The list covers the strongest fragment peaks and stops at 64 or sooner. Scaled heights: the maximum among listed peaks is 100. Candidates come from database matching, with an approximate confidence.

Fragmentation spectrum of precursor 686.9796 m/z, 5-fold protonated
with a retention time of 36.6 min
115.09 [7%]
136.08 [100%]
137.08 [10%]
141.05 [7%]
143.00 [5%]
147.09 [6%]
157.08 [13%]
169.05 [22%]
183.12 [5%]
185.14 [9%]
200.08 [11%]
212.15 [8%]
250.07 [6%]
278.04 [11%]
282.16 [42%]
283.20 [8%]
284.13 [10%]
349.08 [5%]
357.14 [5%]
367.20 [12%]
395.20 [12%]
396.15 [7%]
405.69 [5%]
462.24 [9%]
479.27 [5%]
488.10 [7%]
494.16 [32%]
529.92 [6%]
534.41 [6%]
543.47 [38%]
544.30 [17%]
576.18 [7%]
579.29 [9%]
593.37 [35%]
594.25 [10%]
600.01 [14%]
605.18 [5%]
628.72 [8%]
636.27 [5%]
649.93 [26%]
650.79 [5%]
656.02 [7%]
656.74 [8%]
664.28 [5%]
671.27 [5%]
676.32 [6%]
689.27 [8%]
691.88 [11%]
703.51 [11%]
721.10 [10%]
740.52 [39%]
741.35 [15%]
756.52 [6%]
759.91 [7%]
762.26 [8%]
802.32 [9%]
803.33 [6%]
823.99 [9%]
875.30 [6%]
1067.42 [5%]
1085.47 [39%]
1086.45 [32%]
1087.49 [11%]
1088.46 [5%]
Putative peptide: AAPNFSQVHLYVLAYNYPALLPILHDLIHK (very likely, 90%)
Formula: C165H248N40O40 | Calculated mass: 3429.8602 Da | Mass error: +0.4 ppm | Matched intensity: 40% | Bond coverage: 10 of 29 | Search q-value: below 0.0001 | Precursor neutral mass: 3429.862 Da | Residues the ladder does not order: P3-L13, Y15-Y17, A19-L20, P22-L24, H25-I28
Annotation:
115.09 [7%] a2
136.08 [100%] Y immonium
137.08 [10%] unknown
141.05 [7%] unknown
143.00 [5%] b2
147.09 [6%] y1
157.08 [13%] unknown
169.05 [22%] unknown
183.12 [5%] unknown
185.14 [9%] unknown
200.08 [11%] unknown
212.15 [8%] a3
250.07 [6%] unknown
278.04 [11%] unknown
282.16 [42%] unknown
283.20 [8%] unknown
284.13 [10%] y2
349.08 [5%] unknown
357.14 [5%] unknown
367.20 [12%] unknown
395.20 [12%] unknown
396.15 [7%] unknown
405.69 [5%] unknown
462.24 [9%] unknown
479.27 [5%] unknown
488.10 [7%] unknown
494.16 [32%] unknown
529.92 [6%] unknown
534.41 [6%] unknown
543.47 [38%] y9++
544.30 [17%] unknown
576.18 [7%] unknown
579.29 [9%] unknown
593.37 [35%] unknown
594.25 [10%] unknown
600.01 [14%] y10++
605.18 [5%] unknown
628.72 [8%] unknown
636.27 [5%] unknown
649.93 [26%] unknown
650.79 [5%] unknown
656.02 [7%] unknown
656.74 [8%] unknown
664.28 [5%] unknown
671.27 [5%] unknown
676.32 [6%] unknown
689.27 [8%] unknown
691.88 [11%] y12++
703.51 [11%] unknown
721.10 [10%] b13++
740.52 [39%] y13++
741.35 [15%] unknown
756.52 [6%] b14++
759.91 [7%] unknown
762.26 [8%] y6
802.32 [9%] unknown
803.33 [6%] unknown
823.99 [9%] unknown
875.30 [6%] unknown
1067.42 [5%] unknown
1085.47 [39%] y9
1086.45 [32%] y9 isotope
1087.49 [11%] unknown
1088.46 [5%] unknown

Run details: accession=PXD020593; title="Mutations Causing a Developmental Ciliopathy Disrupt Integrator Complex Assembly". The study's record names Drosophila melanogaster and Homo sapiens. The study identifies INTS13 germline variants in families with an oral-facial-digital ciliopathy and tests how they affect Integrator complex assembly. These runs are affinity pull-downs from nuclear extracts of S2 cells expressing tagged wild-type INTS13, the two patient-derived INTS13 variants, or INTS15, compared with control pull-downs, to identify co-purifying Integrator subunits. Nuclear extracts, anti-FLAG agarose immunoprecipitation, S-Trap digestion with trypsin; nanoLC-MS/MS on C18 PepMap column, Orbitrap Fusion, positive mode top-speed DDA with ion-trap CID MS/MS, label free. Sample details: strain: S2. Digestion protease: trypsin. Measured on Orbitrap Fusion. Fragment m/z values are accurate only to about 0.5.